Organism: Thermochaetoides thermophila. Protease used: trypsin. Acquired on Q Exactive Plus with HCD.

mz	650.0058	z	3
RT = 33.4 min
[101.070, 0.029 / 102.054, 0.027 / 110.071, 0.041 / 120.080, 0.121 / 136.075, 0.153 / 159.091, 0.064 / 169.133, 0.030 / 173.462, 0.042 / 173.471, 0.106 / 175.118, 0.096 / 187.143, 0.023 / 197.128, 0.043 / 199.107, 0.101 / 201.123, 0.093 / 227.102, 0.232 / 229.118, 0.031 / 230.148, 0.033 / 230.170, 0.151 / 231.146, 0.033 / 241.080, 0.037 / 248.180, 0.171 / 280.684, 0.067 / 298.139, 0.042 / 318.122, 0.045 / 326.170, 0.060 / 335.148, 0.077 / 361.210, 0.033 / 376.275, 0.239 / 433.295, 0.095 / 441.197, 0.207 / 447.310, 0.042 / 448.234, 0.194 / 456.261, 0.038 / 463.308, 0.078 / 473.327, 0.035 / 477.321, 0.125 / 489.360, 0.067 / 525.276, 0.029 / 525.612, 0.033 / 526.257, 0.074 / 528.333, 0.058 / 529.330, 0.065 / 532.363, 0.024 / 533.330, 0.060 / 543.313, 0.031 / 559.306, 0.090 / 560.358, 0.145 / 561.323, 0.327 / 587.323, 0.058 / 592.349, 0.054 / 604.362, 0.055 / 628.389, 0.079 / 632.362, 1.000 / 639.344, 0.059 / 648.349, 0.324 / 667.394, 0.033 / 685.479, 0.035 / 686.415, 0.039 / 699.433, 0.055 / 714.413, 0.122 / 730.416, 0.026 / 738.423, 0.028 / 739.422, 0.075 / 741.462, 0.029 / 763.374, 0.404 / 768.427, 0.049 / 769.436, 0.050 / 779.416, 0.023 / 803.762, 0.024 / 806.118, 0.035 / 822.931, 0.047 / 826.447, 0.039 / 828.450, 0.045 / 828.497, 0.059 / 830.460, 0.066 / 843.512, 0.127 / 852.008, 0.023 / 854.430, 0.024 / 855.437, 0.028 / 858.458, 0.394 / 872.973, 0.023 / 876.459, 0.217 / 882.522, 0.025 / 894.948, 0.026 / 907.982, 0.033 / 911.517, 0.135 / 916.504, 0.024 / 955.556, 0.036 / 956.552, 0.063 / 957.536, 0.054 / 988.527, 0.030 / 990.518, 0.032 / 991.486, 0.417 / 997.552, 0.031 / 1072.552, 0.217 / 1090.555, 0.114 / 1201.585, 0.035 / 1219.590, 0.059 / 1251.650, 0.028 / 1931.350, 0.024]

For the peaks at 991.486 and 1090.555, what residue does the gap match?
The difference is 99.069, which corresponds to valine (V), residue mass 99.068.

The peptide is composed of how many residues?
It contains 15 residues.

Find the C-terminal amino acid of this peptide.
R = arginine.

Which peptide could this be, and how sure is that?
(tmt)-MSLAPEVDLDSLIC(cam)R
Certainty: 0.99

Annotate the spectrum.
y1 (175.118), y2 (335.148), y5 (648.349), y6 (763.374), y7 (876.459), y8 (991.486), y9 (1090.555), y10 (1219.590), b1 (361.210), b3 (561.323), b4 (632.362), b6 (858.458), b8 (1072.552), y2-NH3 (318.122), y10-H2O (1201.585), b3-H2O (543.313), a3 (533.330), a6 (830.460), internal PE-CO (199.107), internal SL (201.123), internal PE (227.102), internal EV (229.118), internal APE (298.139), internal PEV (326.170), internal PEVD (441.197), Imm-E (102.054), tag ion (230.170)

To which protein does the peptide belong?
26S proteasome regulatory subunit 6B homolog (CTHT_0016320, G0S283, Chaetomium thermophilum), residues 352 to 366.

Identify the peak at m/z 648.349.
You are looking at y5 at m/z 648.349, which corresponds to the last 5 residues (SLICR), charge 1+.